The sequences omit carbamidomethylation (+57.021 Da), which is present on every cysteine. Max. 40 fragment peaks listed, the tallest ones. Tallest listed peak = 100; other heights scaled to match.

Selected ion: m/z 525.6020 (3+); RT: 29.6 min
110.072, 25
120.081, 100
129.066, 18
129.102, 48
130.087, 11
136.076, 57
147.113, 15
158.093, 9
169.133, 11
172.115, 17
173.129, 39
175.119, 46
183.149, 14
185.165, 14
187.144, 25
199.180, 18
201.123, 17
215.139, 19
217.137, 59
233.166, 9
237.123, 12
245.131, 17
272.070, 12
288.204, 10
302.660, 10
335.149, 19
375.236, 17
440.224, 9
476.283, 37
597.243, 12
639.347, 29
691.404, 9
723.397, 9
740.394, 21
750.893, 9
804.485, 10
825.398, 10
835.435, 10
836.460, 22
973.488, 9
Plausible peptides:
  MLKEDAFTYTSIR	99%
PTMs: none
Precursor error: +2.0 ppm
Explained intensity: 53%
Protein's organism: Echinococcus multilocularis
Observed mass: 1573.784 Da
Order taken from the database: M1-L2, K3-F7
Assignments:
120.081	immonium F
136.076	immonium Y
158.093	y1-NH3+
173.129	internal SI-CO
175.119	y1+
201.123	internal SI
217.137	a2+
245.131	b2+
288.204	y2+
375.236	y3+
476.283	y4+
639.347	y5+
740.394	y6+

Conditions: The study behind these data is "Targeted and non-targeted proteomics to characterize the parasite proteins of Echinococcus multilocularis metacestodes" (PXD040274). The sample was prepared from Echinococcus multilocularis. The sample: material: metacestode vesicle tissue; method: nanoLC C18, Q Exactive, data-dependent label-free. The protease here was trypsin. Frag. method: HCD.